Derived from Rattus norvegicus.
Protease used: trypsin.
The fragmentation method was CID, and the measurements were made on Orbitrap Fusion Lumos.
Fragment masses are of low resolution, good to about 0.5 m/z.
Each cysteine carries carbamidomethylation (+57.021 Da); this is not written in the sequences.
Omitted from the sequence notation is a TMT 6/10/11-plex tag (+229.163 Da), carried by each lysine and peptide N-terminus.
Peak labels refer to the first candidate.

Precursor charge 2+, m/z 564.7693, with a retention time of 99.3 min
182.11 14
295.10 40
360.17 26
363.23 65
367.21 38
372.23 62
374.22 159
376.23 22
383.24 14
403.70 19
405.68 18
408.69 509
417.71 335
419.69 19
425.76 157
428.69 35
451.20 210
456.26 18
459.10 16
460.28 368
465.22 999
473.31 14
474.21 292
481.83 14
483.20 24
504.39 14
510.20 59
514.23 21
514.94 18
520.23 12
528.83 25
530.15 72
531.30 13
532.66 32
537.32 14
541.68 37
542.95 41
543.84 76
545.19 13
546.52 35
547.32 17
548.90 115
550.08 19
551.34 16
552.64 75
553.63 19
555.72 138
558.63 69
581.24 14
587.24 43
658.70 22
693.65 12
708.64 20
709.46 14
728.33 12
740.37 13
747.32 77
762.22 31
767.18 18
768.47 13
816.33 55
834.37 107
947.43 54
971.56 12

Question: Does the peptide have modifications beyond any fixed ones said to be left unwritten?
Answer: The answer is no.

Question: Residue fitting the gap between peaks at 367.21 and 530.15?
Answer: The observed gap, 162.94, agrees with the residue mass of tyrosine (Y), 163.06.

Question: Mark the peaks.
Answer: 295.10 -> y2 +LY, 762.22 -> y6, 367.21 -> b1 +H, 530.15 -> b2 +Y, 587.24 -> b3 +G, 747.32 -> b4 +C, 374.22 -> b4++, 834.37 -> b5 +S, 417.71 -> b5++, 947.43 -> b6 +L, 474.21 -> b6++, 816.33 -> b5-H2O, 408.69 -> b5-H2O++, 465.22 -> b6-H2O++, 555.72 -> precursor-H2O++, 531.30 -> b2 13C

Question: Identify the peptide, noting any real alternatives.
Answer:
1. HYGCSLY (95%)

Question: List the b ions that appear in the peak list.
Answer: b1, b2, b3, b4, b5 and b6.

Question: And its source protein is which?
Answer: Annexin A3 (Anxa3, P14669), residues 295 to 301.

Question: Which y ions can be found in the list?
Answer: y2 and y6.